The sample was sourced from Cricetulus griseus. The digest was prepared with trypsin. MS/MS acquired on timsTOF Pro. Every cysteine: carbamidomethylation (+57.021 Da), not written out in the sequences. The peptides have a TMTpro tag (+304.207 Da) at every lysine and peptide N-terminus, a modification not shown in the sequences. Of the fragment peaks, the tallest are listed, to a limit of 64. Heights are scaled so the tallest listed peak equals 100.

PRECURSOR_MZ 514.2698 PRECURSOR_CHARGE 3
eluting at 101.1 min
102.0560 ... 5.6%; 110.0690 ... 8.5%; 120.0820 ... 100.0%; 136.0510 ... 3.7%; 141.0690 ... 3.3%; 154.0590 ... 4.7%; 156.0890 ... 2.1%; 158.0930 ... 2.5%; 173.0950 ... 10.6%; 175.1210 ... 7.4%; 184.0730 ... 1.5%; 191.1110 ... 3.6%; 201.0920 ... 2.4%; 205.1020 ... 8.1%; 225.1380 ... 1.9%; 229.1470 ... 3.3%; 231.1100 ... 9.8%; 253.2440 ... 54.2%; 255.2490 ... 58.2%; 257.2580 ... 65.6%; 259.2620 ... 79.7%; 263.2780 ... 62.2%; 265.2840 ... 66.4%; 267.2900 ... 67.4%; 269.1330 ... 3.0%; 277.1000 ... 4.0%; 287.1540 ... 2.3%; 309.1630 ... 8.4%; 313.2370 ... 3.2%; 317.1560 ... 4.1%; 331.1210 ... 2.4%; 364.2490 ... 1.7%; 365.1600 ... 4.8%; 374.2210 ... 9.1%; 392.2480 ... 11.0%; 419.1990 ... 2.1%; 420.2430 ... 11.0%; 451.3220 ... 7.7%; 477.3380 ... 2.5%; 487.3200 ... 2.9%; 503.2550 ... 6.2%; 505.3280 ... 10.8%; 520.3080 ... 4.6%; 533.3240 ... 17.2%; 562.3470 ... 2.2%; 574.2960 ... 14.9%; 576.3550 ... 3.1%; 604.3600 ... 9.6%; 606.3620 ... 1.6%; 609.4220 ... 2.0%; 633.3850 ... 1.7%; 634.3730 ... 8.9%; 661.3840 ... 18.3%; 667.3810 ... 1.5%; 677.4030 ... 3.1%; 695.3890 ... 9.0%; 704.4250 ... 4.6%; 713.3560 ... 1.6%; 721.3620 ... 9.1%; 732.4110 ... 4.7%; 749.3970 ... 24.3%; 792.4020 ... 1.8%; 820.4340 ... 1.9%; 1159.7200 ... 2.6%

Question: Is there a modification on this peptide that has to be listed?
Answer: No modifications to list.

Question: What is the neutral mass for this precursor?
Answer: The expression (m/z − 1.00728) × 3 evaluates to 1539.788 Da.

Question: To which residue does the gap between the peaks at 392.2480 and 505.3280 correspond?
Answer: The interval measures 113.0800 and matches leucine or isoleucine (L/I), residue mass 113.0841.

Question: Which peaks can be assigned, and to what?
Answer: 175.1210 y1, 374.2210 y3, 503.2550 y4, 574.2960 y5, 721.3620 y6, 792.4020 y7, 392.2480 b1, 505.3280 b2, 634.3730 b3, 749.3970 b4, 820.4340 b5, 158.0930 y1-17, 487.3200 b2-18, 364.2490 a1, 477.3380 a2, 102.0560 imm(E), 120.0820 imm(F)

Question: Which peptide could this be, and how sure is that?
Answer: SLEDAFAEAQR
Confidence: 99%

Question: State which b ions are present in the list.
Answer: b1, b2, b3, b4 and b5.